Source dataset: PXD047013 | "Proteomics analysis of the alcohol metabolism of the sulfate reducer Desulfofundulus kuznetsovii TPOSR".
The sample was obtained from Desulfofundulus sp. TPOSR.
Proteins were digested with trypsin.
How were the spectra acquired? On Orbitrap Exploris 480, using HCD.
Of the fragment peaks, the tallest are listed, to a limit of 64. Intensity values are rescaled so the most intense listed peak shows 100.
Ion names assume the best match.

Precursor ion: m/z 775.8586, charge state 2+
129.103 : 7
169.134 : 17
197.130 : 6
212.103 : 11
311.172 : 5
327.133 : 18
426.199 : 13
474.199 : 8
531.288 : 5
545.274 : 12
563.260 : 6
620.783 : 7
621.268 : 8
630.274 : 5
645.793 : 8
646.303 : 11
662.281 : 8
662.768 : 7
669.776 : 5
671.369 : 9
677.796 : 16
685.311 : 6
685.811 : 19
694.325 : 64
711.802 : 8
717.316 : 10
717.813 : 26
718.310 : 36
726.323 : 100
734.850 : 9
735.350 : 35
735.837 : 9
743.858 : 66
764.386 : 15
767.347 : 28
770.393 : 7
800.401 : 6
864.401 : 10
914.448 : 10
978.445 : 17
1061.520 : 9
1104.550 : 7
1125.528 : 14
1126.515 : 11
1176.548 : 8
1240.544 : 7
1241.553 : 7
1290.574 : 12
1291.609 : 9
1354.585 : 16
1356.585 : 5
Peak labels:
- 735.35: y6
- 864.40: y7 +E
- 978.45: y8 +N
- 563.26: y9^2+ +F
- 1240.54: y10 +D
- 1354.59: y11 +N
- 677.80: y11^2+
- 726.32: y12^2+ +P
- 197.13: b2 +VP
- 311.17: b3 +N
- 426.20: b4 +D
- 129.10: y1-H2O
- 800.40: y7-CH4SO
- 914.45: y8-CH4SO
- 1061.52: y9-CH4SO
- 1176.55: y10-CH4SO
- 645.79: y11-CH4SO^2+
- 694.33: y12-CH4SO^2+
- 717.32: y12-H2O^2+
- 717.81: y12-NH3^2+
- 169.13: a2
- 743.86: precursor-CH4SO^2+
- 767.35: precursor-NH3^2+
- 212.10: int PN
- 327.13: int PND
- 474.20: int PNDF
- 718.31: y12-NH3^2+ isotope
- 1241.55: y10 isotope
ID: VPNDFNEGM[Oxidation]NNRK
Reliability: near certain, 99%
Mods: oxidation on M9 | Chemical formula: C63H99N21O23S | Error: +5.4 ppm | From protein: 4Fe-4S dicluster domain-containing protein (GFC01_12465, A0A6N7ISM0) | Location: 258-270 | Residues whose order the peaks leave open: G8-K13